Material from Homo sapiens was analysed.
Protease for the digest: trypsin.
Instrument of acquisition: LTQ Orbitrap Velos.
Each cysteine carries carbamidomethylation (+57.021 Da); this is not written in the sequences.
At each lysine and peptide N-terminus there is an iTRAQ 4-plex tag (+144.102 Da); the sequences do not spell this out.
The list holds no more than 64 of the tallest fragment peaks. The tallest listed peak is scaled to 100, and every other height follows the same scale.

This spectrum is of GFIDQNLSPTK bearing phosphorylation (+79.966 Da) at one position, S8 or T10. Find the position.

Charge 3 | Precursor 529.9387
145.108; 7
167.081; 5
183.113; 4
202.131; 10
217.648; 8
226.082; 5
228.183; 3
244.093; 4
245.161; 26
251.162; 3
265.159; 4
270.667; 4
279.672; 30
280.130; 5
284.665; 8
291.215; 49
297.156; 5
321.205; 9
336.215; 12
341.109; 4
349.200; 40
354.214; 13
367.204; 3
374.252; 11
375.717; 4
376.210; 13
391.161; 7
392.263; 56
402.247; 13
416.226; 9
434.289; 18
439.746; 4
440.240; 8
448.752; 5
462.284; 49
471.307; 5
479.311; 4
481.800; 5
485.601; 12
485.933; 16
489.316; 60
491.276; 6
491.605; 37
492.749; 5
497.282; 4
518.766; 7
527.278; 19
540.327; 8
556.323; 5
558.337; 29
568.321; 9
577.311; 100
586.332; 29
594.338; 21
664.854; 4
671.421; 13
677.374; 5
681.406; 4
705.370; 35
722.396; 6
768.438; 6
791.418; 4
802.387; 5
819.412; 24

With the modification at S8, the peptide reads GFIDQNLS(+79.97)PTK. Putting the modification on S8 matches y(3) 2+ at 245.161, y(2) at 392.263 and y(3) at 489.316; putting it on T10 does not.

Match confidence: high
Assigned peaks:
- 145.108: cleaved tag
- 202.131: b(1)
- 244.093: int(DQ)
- 245.161: y(3) 2+
- 279.672: y(4)-H3PO4 2+
- 291.215: y(1)
- 321.205: a(2)
- 336.215: y(5)-H3PO4 2+
- 349.200: b(2)
- 374.252: y(2)-H2O
- 392.263: y(2)
- 434.289: a(3)
- 462.284: b(3)
- 471.307: y(3)-H2O
- 489.316: y(3)
- 497.282: p-H3PO4 3+
- 558.337: y(4)-H3PO4
- 577.311: b(4)
- 671.421: y(5)-H3PO4
- 677.374: a(5)
- 705.370: b(5)
- 791.418: a(6)
- 802.387: b(6)-NH3
- 819.412: b(6)